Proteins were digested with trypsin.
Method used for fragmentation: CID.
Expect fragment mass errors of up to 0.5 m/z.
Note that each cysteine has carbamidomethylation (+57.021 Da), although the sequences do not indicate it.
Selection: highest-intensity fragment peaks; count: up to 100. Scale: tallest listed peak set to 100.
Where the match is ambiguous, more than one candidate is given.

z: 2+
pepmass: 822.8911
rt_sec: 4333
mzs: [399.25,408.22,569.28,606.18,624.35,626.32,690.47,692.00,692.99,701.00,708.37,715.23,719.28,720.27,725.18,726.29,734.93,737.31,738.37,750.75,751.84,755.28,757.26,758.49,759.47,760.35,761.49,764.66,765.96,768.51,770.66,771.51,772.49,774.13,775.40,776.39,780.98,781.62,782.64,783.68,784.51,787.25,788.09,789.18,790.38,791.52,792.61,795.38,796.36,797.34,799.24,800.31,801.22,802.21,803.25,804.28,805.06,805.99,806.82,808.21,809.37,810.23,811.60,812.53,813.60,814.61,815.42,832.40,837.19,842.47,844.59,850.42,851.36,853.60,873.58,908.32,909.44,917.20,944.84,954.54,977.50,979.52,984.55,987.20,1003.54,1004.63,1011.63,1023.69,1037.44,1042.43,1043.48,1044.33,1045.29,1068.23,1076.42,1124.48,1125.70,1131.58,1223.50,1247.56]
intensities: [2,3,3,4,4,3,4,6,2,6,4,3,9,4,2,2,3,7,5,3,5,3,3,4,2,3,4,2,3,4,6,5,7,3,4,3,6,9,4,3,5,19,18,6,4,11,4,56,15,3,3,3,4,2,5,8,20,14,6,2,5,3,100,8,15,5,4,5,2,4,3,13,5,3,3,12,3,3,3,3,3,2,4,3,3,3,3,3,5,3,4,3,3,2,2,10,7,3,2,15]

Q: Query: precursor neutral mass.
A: In daltons, 1643.768, from (m/z − 1.00728) × 2.

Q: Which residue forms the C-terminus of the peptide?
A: R, arginine.

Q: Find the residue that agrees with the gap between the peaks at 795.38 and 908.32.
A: Difference 112.94, in line with leucine or isoleucine (L/I) (residue mass 113.08).

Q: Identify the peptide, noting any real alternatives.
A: IMYLSELPEFCSR
Posterior probability: 99%
Alternative assignments: none close

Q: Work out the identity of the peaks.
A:
ion	m/z
y4	569.28
y6	795.38
y7	908.32
y8	1037.44
y9	1124.48
b3	408.22
b6	737.31
b7	850.42
b9	1076.42
b10	1223.50
b6-H2O	719.28
b7-H2O	832.40
b6-H2O isotope	720.27
y6 isotope	796.36
b7 isotope	851.36
y7 isotope	909.44

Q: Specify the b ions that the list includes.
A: b3, b6, b7, b9 and b10.

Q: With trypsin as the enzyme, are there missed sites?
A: No, none.

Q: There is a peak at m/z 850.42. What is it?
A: What appears at m/z 850.42 is b7, namely the first 7 residues (IMYLSEL), charge 1+.

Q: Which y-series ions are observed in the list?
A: y4, y6, y7, y8 and y9.